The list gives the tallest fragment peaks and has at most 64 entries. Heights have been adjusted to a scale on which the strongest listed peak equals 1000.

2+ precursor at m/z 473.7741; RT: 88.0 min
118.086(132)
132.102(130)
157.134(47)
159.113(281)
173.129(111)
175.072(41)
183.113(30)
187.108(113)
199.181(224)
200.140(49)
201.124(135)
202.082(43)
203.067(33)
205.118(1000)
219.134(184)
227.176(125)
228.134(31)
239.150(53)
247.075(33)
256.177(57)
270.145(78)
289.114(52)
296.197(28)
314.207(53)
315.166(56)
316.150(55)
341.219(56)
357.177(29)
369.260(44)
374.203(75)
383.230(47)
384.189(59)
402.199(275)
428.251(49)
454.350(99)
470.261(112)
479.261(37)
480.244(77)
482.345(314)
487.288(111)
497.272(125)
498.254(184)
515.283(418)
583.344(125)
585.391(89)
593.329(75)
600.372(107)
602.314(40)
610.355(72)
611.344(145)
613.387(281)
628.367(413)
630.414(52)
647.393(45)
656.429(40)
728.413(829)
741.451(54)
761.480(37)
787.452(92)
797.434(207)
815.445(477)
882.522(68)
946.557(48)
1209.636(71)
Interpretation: VRLIMDSL
Match probability: 0.99
PTMs: none
Molecular formula: C41H75N11O12S
Precursor mass error: +2.0 ppm
Share of listed intensity explained: 35%
From protein: Mitofusin-2 (MFN2, O95140)
Protein's organism: Homo sapiens
Residues the ladder does not order: V1-R2
Fragment assignments:
* 132.102 = y1
* 201.124 = y2-H2O
* 219.134 = y2
* 239.150 = b2-NH3
* 256.177 = b2
* 316.150 = y3-H2O
* 369.260 = b3
* 454.350 = a4
* 482.345 = b4
* 585.391 = a5
* 613.387 = b5
* 728.413 = b6
* 787.452 = a7
* 797.434 = b7-H2O
* 815.445 = b7

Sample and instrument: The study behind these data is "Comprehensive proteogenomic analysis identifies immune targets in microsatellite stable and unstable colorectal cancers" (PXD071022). The sample originates from Homo sapiens. Sample details: material: primary tumor tissue (colon); clinical group: colorectal adenocarcinoma; extract: HLA class I peptides (W6/32 immunoprecipitation). Enzyme: none (no digestion step). Run on Orbitrap Ascend.